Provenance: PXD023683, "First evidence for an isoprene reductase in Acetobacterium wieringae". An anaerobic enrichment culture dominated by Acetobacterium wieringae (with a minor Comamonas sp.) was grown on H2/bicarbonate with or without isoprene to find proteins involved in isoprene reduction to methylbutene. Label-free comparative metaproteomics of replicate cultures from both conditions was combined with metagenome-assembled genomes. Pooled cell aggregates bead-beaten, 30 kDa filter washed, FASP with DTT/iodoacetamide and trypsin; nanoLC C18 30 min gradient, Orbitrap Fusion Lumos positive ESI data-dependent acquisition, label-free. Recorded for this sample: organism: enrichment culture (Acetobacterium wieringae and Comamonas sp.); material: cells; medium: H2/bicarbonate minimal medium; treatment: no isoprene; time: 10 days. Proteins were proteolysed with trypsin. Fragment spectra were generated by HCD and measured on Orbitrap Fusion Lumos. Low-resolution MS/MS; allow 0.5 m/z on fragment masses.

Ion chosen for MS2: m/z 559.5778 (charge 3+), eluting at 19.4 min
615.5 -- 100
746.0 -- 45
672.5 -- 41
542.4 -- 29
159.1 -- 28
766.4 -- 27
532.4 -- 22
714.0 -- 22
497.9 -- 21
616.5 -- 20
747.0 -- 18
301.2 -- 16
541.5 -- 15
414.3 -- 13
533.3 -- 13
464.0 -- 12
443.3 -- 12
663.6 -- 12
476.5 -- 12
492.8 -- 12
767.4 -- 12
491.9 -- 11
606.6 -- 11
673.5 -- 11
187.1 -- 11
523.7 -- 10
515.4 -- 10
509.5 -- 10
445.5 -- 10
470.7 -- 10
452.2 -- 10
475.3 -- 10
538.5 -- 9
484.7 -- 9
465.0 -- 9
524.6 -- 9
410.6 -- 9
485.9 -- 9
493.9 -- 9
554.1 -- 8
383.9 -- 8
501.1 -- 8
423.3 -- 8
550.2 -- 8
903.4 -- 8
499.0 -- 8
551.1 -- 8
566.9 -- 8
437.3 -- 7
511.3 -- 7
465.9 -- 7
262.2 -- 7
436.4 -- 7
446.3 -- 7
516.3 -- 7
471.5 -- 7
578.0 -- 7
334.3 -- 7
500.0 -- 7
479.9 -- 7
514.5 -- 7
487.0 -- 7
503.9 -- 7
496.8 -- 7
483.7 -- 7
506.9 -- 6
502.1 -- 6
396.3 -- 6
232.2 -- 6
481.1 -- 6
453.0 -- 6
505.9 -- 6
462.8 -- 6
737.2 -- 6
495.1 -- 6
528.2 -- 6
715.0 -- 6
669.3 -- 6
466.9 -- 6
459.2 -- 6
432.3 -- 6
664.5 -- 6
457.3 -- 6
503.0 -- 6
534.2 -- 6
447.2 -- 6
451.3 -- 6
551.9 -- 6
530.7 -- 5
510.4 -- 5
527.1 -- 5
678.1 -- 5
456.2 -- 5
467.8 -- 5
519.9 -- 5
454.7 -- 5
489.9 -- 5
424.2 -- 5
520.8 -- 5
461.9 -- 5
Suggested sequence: SVM[Oxidation]NPNDHPHGGGEGR (0.99)
Precursor error: -0.3 ppm | Explained intensity: 34% | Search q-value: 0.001 | Cleavage: one end was not made by the enzyme | Residues whose order the peaks leave open: S1-V2, P5-D7, G12-E14, G15-R16
Peak labels: a2 159.1; b2 187.1; y2 232.2; b3 334.3; y8²⁺ 383.9; y9²⁺ 452.2; y5 475.3; y14³⁺ 497.9; y6 532.4; y12²⁺ 615.5; y7 669.3; y13²⁺ 672.5; y14²⁺ 746.0; y8 766.4; y8+i 767.4; y9 903.4